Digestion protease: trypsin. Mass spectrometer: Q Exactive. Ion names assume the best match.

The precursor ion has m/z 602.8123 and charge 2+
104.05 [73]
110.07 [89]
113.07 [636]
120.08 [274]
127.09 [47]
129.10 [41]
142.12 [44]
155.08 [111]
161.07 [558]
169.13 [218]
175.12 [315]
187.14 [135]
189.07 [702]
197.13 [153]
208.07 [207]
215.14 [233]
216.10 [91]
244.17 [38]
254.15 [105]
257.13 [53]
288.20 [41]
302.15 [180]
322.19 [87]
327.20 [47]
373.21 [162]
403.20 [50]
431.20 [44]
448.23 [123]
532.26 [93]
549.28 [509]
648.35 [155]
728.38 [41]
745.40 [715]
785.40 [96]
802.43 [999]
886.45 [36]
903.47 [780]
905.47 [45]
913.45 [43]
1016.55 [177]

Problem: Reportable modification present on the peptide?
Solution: Yes; carbamidomethylation on C9.

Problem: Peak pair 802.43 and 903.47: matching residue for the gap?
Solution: The difference is 101.04, which corresponds to threonine (T), residue mass 101.05.

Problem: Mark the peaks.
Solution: 175.12 -> y1 | 288.20 -> y2 | 448.23 -> y3 | 549.28 -> y4 | 648.35 -> y5 | 745.40 -> y6 | 373.21 -> y6^2 | 802.43 -> y7 | 903.47 -> y8 | 1016.55 -> y9 | 189.07 -> b2 | 302.15 -> b3 | 403.20 -> b4 | 431.20 -> y3-17 | 532.26 -> y4-17 | 728.38 -> y6-17 | 785.40 -> y7-17 | 886.45 -> y8-17 | 161.07 -> a2 | 127.09 -> internal-GP-28 | 155.08 -> internal-GP | 169.13 -> internal-PV-28 | 187.14 -> internal-LT-28 | 197.13 -> internal-PV | 215.14 -> internal-LT | 254.15 -> internal-GPV | 104.05 -> Imm-M

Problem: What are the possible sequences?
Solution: GMLTGPVTC[+57.0215]LR, 0.99

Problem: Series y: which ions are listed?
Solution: y1, y2, y3, y4, y5, y6, y7, y8 and y9.

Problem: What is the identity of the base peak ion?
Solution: The signal at m/z 802.43 corresponds to y7, namely the last 7 residues (GPVTCLR), charge 1+.

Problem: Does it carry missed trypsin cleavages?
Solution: No, none.